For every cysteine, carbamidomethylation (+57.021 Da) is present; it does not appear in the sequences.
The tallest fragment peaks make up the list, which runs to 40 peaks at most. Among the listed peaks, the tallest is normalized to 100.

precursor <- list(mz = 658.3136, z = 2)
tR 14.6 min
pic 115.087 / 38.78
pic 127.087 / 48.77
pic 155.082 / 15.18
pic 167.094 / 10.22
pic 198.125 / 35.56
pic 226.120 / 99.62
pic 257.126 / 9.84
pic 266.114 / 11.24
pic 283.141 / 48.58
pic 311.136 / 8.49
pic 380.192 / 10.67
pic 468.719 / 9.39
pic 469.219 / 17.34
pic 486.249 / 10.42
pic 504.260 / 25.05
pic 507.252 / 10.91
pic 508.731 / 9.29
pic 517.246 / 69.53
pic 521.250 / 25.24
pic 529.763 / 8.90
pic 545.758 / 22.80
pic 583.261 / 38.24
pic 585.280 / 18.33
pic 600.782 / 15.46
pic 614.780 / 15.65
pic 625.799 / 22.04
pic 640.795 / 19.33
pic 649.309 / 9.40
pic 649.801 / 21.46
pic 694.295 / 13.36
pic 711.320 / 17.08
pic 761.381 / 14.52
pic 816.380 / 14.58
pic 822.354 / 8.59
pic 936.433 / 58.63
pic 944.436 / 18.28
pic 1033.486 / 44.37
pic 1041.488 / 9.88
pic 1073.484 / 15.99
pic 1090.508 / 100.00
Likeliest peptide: PQGPPQQGGHQQG (confidence 0.99)
Mods: none | Chemical formula: C54H82N20O19 | Cleavages seen: 6 of 12 | Source protein: Salivary acidic proline-rich phosphoprotein 1/2 (PRH1, P02810) | Position in protein: 125-137 | Organism: Homo sapiens | Observed mass: 1314.613 Da | Residues the ladder does not order: P1-Q2, P5-Q6, H10-G13
Interpreted peaks:
469.219,y4
583.261,y6
711.320,y7
936.433,y9
468.719,y9^2+
1033.486,y10
517.246,y10^2+
1090.508,y11
545.758,y11^2+
226.120,b2
283.141,b3
380.192,b4
694.295,y7-NH3
822.354,y8-NH3
508.731,y10-NH3^2+
1073.484,y11-NH3
266.114,b3-NH3
198.125,a2
649.309,p-H2O^2+
649.801,p-NH3^2+
127.087,int GP-CO
155.082,int GP
257.126,int QQ

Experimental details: The sample originates from Homo sapiens. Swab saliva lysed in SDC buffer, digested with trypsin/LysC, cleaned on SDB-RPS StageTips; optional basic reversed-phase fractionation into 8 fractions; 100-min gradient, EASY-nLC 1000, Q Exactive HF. Experimental condition: material: saliva; clinical group: healthy. Fragmentation technique: HCD.